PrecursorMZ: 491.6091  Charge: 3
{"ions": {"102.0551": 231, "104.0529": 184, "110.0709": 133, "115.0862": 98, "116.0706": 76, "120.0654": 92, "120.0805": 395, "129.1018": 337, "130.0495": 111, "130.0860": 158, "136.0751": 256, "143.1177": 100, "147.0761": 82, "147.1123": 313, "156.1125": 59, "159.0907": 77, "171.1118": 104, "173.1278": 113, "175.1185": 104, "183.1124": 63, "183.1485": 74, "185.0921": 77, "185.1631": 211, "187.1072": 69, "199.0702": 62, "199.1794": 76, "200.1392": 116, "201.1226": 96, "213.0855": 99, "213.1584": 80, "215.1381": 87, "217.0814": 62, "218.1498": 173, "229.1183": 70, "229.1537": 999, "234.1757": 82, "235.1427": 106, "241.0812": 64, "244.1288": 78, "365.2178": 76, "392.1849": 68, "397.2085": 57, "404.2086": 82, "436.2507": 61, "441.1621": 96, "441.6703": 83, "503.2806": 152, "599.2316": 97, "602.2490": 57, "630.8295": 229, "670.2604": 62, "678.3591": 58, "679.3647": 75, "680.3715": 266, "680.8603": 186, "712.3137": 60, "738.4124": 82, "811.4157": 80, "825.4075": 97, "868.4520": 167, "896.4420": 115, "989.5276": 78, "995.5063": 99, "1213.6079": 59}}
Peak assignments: 147.11: y1 +K, 218.15: y2 +A, 365.22: y3 +F, 183.11: y3++, 436.25: y4 +A, 989.53: y9, 630.83: y11++ +DR, 680.37: y12++ +V, 213.16: b2 +IV, 825.41: b7, 129.10: y1-H2O, 130.09: y1-NH3, 200.14: y2-H2O, 201.12: y2-NH3, 678.36: b6-H2O, 185.16: a2, 102.06: immonium E, 120.08: immonium F
Call: IVDRPDEVLAFAK (prob. 0.99)
PTMs: none | Molecular formula: C67H109N17O20 | Mass error: +1.4 ppm | Share of listed intensity explained: 37% | Backbone bonds with an ion: 8 of 12 | Precursor neutral mass: 1471.805 Da | Order not shown by the fragments: D3-R4, P5-E7, V8-L9

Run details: Sample: Blautia producta ATCC 27340 = DSM 2950. Conditions of this sample: strain: DSM 2950; genome: CP039126; material: cells; time: exponential phase; medium: YCFA; extract: low-molecular-weight fraction, basic depletion (ACN/TEAB). The protease used was trypsin. Ion dissociation was performed by HCD.